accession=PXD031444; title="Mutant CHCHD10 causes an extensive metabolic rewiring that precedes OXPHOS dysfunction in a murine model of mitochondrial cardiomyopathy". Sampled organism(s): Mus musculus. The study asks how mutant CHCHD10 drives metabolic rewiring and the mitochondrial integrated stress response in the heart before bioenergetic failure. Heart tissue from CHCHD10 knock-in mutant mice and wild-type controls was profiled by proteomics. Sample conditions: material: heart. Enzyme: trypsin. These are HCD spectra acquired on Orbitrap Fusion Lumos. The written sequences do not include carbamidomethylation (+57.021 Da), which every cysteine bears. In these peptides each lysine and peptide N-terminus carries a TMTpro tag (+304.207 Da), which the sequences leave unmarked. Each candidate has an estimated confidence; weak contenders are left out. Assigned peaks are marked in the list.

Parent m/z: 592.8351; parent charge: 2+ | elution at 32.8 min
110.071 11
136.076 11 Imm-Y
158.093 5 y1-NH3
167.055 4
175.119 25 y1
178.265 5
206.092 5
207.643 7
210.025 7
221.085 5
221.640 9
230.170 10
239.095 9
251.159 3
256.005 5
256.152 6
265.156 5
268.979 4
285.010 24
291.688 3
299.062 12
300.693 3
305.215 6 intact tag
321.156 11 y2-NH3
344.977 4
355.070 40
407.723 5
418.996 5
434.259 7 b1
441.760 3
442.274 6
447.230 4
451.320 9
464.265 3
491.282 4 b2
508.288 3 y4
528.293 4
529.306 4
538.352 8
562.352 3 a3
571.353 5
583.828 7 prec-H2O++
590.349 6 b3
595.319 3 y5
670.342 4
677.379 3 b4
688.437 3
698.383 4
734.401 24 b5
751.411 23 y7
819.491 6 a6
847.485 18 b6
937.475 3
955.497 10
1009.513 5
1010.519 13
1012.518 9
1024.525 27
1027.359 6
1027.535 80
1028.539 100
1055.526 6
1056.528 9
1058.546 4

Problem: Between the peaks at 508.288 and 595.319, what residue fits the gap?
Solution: Between the peaks lies a gap of 87.031, matching serine (S), for which the residue mass is 87.032.

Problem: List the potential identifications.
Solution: EGVSGLYR (0.99)

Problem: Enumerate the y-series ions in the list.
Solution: y1, y4, y5 and y7.

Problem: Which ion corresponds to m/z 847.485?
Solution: You are looking at b6 at m/z 847.485, which corresponds to the first 6 residues (EGVSGL), charge 1+.

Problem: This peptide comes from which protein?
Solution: Mitochondrial adenyl nucleotide antiporter SLC25A24 (Slc25a24, Q8BMD8), residues 436 to 443.